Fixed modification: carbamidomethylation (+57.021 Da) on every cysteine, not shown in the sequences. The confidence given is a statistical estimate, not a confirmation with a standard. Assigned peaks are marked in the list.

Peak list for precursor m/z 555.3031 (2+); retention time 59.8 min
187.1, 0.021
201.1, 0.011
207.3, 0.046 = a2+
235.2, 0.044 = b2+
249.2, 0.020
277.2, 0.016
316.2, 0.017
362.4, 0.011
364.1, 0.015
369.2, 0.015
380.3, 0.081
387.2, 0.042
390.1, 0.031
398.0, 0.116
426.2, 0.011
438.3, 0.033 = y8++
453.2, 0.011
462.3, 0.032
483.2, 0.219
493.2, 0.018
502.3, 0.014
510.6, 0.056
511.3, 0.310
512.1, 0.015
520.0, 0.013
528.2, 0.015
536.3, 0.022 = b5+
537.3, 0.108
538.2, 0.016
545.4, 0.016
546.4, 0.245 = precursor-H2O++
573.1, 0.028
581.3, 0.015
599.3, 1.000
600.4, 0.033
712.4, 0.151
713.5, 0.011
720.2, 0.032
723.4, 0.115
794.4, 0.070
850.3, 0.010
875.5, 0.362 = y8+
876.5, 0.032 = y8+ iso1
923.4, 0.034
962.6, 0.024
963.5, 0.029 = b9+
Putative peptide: HPETADAKLK
Probability: 0.60
Other contenders: none found

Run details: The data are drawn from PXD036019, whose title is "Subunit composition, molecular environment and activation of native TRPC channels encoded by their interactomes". Organisms in this study: Mus musculus and Rattus norvegicus. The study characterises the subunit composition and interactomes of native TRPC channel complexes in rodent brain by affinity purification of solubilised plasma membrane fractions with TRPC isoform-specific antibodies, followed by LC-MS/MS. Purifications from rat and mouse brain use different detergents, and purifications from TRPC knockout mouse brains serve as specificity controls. Recorded for this sample: material: brain plasma membrane-enriched fraction; genotype: wild type; extract: solubilised in ComplexioLyte CL-91. For digestion, trypsin was used. Fragments were measured at unit resolution, so match them within 0.5 m/z.